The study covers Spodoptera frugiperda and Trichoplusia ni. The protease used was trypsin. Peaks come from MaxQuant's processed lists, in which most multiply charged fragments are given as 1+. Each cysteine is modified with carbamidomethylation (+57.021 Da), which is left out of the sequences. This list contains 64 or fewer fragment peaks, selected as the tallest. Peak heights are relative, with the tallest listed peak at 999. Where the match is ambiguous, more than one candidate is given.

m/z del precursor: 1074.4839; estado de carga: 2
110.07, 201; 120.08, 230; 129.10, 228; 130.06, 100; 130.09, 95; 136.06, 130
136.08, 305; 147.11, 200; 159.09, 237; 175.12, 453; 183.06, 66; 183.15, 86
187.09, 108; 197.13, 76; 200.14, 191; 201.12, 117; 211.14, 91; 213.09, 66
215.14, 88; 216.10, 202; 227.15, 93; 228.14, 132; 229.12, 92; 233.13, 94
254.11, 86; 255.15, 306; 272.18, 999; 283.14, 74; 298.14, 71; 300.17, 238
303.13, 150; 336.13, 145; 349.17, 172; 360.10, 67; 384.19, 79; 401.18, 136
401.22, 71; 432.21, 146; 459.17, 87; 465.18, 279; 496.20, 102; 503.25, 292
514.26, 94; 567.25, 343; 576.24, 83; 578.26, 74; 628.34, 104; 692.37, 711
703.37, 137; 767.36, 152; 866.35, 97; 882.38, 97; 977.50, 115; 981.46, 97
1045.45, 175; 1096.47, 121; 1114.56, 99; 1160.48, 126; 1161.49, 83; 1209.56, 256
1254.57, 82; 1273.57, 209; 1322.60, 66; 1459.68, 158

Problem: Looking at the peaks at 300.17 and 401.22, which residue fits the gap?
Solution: Between the peaks lies a gap of 101.05, matching threonine (T), for which the residue mass is 101.05.

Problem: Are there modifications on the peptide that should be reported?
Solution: Yes. To report: oxidation on M15.

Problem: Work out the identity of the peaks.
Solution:
y1	147.11
y3	349.17
y4	496.20
y5	567.25
y7	767.36
y8	882.38
y9	1045.45
y10	1160.48
y11	1273.57
b2	300.17
b3	401.22
y1-H2O	129.10
y1-NH3	130.09
y4-CH4SO	432.21
y5-CH4SO	503.25
y7-CH4SO	703.37
y10-CH4SO	1096.47
y11-CH4SO	1209.56
a2	272.18
int(TNS)	303.13
Y immonium	136.08
W immonium	159.09

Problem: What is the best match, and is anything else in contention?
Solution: WITNSCILDYDTVAM(+15.99)SDK
Estimated probability: 99%

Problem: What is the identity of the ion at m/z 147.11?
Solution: m/z 147.11 represents y1, namely the last residue (K), charge 1+.

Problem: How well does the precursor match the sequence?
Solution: With a calculated m/z of 1074.4848, the error comes to -0.9 ppm.

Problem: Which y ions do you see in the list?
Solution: y1, y3, y4, y5, y7, y8, y9, y10 and y11.